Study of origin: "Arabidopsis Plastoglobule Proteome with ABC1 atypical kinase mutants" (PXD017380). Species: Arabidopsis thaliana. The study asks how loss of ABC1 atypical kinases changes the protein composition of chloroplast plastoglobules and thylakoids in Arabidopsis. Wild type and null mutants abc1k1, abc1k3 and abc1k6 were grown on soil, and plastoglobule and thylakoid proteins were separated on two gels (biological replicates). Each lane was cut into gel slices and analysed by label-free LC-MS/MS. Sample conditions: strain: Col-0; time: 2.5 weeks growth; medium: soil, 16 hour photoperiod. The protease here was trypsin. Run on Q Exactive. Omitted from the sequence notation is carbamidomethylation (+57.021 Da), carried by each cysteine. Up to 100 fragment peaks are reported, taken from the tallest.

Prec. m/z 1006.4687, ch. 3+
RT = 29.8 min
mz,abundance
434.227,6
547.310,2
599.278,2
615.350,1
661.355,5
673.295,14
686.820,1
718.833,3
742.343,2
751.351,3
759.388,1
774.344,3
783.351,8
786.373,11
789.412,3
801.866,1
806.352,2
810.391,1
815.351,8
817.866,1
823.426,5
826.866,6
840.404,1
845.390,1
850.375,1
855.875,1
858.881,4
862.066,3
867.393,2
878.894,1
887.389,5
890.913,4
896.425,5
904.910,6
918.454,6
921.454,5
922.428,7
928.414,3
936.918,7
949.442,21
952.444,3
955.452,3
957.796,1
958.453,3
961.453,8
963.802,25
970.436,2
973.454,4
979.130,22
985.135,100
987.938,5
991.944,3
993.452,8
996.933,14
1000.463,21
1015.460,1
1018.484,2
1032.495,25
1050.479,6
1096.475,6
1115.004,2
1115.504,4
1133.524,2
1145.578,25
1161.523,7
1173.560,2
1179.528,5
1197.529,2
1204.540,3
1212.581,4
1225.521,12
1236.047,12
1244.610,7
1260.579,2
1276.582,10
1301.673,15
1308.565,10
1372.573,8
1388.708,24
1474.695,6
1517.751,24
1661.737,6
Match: TREGNDLYM[+15.9949]EM[+15.9949]KESGVINEQNLAESK, 50%; or TREGNDLYM[+15.9949]EM[+15.9949]KESGVINEQNIAESK, 50%
Observed mass: 3016.384 Da
Annotation (first sequence): y4 (434.23), y5 (547.31), y6 (661.36), y7 (789.41), y8 (918.45), y9 (1032.50), y10 (1145.58), y12 (1301.67), y13 (1388.71), y14 (1517.75), y14^2+ (759.39), y15^2+ (823.43), y17^2+ (961.45), b6 (673.30), b7 (786.37), b8 (949.44), b9 (1096.48), b10 (1225.52), b11 (1372.57), b13^2+ (815.35), b14^2+ (858.88), b15^2+ (887.39), b16^2+ (936.92), b17^2+ (993.45), b18^2+ (1050.48), b19^2+ (1115.00), b21^2+ (1236.05), y9-NH3 (1015.46), b10-CH4SO (1161.52), b11-CH4SO (1308.57), b13-H2O^2+ (806.35), b16-NH3^2+ (928.41), a10 (1197.53), prec-CH4SO^3+ (985.14), prec-H2O^3+ (1000.46), b19^2+ 13C (1115.50)